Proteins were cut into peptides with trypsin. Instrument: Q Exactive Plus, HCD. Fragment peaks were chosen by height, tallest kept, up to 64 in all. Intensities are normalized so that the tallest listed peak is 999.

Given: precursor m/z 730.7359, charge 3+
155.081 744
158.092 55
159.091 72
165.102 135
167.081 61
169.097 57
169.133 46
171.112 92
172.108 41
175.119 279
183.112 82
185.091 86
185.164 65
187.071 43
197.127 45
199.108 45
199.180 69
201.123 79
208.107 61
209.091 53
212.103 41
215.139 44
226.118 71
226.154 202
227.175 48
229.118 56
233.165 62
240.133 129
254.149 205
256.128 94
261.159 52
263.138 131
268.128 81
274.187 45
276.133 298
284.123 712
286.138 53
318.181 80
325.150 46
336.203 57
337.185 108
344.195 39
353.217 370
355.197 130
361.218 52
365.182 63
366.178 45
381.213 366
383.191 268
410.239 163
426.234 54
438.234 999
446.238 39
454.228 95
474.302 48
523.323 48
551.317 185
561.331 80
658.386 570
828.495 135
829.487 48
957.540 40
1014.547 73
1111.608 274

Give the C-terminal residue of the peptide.
Arginine, symbol R.

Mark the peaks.
y1-NH3+ (158.092) | y3-H2O++ (172.108) | y1+ (175.119) | a3+ (240.133) | internal PGV (254.149) | internal APS (256.128) | b3+ (268.128) | y2+ (274.187) | internal PGE (284.123) | internal GEV (286.138) | internal GLF (318.181) | y3-NH3+ (344.195) | a4+ (353.217) | internal VAPS (355.197) | y3+ (361.218) | b4+ (381.213) | internal VPGE (383.191) | a5+ (410.239) | b5+ (438.234) | internal GLFQ (446.238) | internal PGEVA (454.228) | y4+ (474.302) | a6+ (523.323) | b6+ (551.317) | y5+ (561.331) | y6+ (658.386) | y8+ (828.495) | y9+ (957.540) | y10+ (1014.547) | y11+ (1111.608)

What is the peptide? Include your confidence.
(pyro)-QGVIGLFQPGVPGEVAPSLSVR, 0.99

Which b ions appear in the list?
b3, b4, b5 and b6.